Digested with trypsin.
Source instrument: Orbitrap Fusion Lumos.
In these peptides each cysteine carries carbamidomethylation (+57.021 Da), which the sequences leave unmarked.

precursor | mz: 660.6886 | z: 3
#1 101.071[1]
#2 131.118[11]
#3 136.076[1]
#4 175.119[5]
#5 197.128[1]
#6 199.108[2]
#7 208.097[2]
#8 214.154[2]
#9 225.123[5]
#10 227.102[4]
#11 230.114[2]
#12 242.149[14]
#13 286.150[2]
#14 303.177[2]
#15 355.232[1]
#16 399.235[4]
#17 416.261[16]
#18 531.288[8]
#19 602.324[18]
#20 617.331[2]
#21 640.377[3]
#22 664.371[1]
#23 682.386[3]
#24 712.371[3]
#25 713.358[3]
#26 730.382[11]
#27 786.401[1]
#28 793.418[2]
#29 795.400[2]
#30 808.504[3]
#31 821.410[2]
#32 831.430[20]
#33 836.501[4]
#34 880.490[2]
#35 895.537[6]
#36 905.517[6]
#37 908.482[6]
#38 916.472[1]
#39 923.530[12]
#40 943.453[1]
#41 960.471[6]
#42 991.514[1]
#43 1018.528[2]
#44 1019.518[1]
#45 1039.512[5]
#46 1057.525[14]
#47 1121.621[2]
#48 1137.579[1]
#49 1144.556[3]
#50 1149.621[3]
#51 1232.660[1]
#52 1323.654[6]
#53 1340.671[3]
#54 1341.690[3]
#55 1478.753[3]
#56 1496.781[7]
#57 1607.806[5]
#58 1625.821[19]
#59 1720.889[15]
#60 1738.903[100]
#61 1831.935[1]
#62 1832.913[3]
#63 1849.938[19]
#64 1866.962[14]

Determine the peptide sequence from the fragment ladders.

The 3+ precursor at m/z 660.6886 corresponds to a neutral mass of 1979.044 Da.

With water plus a proton (19.018) as the starting point, the y ladder from the C-terminus reads:
y1 175.119: +156.101 = R
y2 303.177: +128.058 = Q
y3 416.261: +113.084 = L/I
y4 531.288: +115.027 = D
y5 602.324: +71.036 = A
y6 730.382: +128.058 = Q
y7 831.430: +101.048 = T
y8 960.471: +129.041 = E
y9 1057.525: +97.054 = P
y10 1144.556: +87.031 = S
y12 1340.671: +196.115 = a gap that could be P + V
y13 1496.781: +156.110 = R
y14 1625.821: +129.040 = E
y15 1738.903: +113.082 = L/I
y16 1866.962: +128.059 = Q
From: last y ion; to: whole peptide (MH+); difference: 113.09 = L/I

Take a proton (1.007) as the start and read the b series from the N-terminus:
b2 242.149: +241.142 = a gap that could be L/I + Q
b3 355.232: +113.083 = L/I
b5 640.377: +285.145 = a gap that could be E + R, or V + W
b7 836.501: +196.124 = a gap that could be P + V
b8 923.530: +87.029 = S
b10 1149.621: +226.091 = a gap that could be E + P

Together the steps give LQLER{196.124}SPETQADLQR, with each open stretch written as its mass. L is written for L/I.

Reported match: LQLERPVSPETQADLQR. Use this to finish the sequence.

196.124 Da is PV, whose residues add up to 196.121.
The peptide's calculated mass is 1979.044 Da.

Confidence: 0.99
Annotated peaks: y1 = 175.119 | y2 = 303.177 | y3 = 416.261 | y4 = 531.288 | y5 = 602.324 | y6 = 730.382 | y7 = 831.430 | y8 = 960.471 | y9 = 1057.525 | y10 = 1144.556 | y12 = 1340.671 | y13 = 1496.781 | y14 = 1625.821 | y15 = 1738.903 | y16 = 1866.962 | b2 = 242.149 | b3 = 355.232 | b5 = 640.377 | b7 = 836.501 | b8 = 923.530 | b10 = 1149.621 | y2-NH3 = 286.150 | y3-NH3 = 399.235 | y6-H2O = 712.371 | y6-NH3 = 713.358 | y8-NH3 = 943.453 | y9-H2O = 1039.512 | y12-NH3 = 1323.654 | y14-H2O = 1607.806 | y15-H2O = 1720.889 | y16-NH3 = 1849.938 | b2-NH3 = 225.123 | b8-H2O = 905.517 | b11-H2O = 1232.660 | b11-NH3++ = 617.331 | a2 = 214.154 | a7 = 808.504 | a8 = 895.537 | a10 = 1121.621 | internal-PV = 197.128 | internal-PE-CO = 199.108 | internal-PE = 227.102 | internal-TQ = 230.114 | imm. Q = 101.071